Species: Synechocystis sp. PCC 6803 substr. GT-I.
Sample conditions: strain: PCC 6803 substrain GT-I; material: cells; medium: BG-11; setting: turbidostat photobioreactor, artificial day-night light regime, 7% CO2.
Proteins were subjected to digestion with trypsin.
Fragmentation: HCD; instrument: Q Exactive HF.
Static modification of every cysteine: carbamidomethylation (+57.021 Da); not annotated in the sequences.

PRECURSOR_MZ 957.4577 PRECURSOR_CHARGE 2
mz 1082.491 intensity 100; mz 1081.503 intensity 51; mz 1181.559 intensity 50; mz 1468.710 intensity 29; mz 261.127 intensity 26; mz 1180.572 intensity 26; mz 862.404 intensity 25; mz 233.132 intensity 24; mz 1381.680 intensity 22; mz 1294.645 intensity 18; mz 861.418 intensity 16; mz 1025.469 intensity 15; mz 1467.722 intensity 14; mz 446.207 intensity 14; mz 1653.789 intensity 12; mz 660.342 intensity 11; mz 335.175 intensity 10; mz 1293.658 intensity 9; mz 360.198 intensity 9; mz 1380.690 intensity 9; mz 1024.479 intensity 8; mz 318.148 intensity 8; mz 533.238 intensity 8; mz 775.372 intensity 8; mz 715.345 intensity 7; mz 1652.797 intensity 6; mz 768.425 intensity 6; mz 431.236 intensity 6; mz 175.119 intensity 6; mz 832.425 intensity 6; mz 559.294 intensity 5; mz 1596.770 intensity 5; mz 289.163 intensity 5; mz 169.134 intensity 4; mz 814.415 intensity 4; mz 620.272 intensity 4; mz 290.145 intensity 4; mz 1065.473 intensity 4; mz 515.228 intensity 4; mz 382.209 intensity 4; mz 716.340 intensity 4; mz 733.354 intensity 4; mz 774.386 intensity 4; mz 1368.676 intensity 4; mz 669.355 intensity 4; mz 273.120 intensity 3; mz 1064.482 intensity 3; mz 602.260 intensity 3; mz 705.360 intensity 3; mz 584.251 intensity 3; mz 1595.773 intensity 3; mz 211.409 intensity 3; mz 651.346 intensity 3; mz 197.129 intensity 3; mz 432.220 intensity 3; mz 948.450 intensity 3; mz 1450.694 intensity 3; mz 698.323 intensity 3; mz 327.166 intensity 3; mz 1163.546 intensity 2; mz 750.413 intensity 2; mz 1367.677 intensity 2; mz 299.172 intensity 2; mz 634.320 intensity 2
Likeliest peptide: M[Oxidation]LGQSSLVGYSN[Deamidated]TQAANR
Confidence: high
PTMs: oxidation on M1 and deamidation on N12
Backbone bonds with an ion: 16 of 17
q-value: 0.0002
Protein match: Phycobilisome 8.9 kDa linker polypeptide, phycocyanin-associated, rod (cpcD, P73202)
Species: Synechocystis sp.
Observed mass: 1912.901 Da
Peak identities: 175.119 -> y1; 197.129 -> b2-64; 233.132 -> a2; 261.127 -> b2; 273.120 -> internal GQS; 289.163 -> y2; 299.172 -> internal LGQ; 318.148 -> b3; 360.198 -> y3; 382.209 -> b4-64; 431.236 -> y4; 446.207 -> b4; 515.228 -> b5-18; 533.238 -> b5; 559.294 -> y5; 602.260 -> b6-18; 620.272 -> b6; 660.342 -> y6; 669.355 -> b7-64; 705.360 -> a7; 715.345 -> b7-18; 733.354 -> b7; 768.425 -> b8-64; 775.372 -> y7; 814.415 -> b8-18; 832.425 -> b8; 862.404 -> y8; 948.450 -> parent-18(2+); 1025.469 -> y9; 1064.482 -> y10-18; 1065.473 -> y10-17; 1082.491 -> y10; 1163.546 -> y11-18; 1181.559 -> y11; 1294.645 -> y12; 1381.680 -> y13; 1450.694 -> y14-18; 1468.710 -> y14; 1596.770 -> y15; 1653.789 -> y16